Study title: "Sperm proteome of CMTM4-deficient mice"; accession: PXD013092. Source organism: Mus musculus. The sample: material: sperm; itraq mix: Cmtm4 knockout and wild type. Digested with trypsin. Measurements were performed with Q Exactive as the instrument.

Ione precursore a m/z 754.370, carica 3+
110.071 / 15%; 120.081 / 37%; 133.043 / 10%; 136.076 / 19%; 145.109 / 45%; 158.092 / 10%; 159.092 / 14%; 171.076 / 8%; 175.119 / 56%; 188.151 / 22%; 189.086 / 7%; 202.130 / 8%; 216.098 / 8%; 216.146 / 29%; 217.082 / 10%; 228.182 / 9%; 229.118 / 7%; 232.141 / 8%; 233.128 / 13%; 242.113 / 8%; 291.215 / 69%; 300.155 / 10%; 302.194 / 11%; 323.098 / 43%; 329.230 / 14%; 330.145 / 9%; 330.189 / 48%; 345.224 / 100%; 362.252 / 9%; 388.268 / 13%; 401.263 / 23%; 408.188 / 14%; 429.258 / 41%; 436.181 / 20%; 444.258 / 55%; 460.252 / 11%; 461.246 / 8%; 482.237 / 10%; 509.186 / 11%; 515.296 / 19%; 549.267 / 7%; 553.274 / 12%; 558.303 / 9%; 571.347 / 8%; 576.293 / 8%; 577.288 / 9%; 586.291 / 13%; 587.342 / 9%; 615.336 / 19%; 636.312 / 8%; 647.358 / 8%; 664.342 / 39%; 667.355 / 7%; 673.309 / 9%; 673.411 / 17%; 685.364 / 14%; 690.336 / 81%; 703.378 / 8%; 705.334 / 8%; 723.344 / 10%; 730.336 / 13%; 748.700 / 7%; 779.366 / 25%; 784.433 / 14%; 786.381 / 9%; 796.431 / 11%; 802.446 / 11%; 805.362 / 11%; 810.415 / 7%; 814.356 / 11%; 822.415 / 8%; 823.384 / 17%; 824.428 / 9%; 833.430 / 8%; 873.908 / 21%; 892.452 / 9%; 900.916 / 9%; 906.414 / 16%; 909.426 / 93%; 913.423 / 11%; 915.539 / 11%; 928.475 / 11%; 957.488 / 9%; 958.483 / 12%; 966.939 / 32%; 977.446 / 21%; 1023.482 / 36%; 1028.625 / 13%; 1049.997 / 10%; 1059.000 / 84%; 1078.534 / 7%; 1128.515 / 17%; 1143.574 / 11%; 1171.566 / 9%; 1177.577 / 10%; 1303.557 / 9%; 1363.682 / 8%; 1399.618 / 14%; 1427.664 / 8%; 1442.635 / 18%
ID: unknown
Measured neutral mass: 2260.088 Da